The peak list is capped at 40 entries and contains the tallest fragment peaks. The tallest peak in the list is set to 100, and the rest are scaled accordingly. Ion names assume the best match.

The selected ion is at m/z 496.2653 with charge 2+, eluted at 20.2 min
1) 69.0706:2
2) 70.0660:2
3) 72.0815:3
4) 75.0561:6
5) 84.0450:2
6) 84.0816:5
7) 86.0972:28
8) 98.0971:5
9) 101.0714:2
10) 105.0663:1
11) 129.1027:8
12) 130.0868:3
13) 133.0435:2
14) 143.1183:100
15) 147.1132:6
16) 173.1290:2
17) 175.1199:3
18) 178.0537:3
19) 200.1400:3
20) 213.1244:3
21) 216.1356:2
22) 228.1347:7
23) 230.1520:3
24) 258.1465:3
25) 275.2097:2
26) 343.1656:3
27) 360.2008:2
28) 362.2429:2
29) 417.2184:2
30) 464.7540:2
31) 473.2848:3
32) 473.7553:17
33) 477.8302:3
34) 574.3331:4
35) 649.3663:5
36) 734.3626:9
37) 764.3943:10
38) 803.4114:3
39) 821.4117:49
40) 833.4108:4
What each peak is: 147.1132 is y1, 275.2097 is y2, 362.2429 is y3, 649.3663 is y5, 764.3943 is y6, 821.4117 is y7, 228.1347 is b2, 343.1656 is b3, 129.1027 is y1-H2O, 130.0868 is y1-NH3, 803.4114 is y7-H2O, 143.1183 is a1, 200.1400 is a2, 216.1356 is int(SK), 84.0816 is K-NH3 immonium, 86.0972 is L/I immonium
Proposed peptide: [Carbamidomethyl]-IGDTWSKK
Match probability: 0.80
Alternative assignments: something else, probability 0.20

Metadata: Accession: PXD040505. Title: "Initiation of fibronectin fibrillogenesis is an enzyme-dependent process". The analysed material came from Homo sapiens. Proteins were digested with trypsin. The spectra were recorded with HCD fragmentation.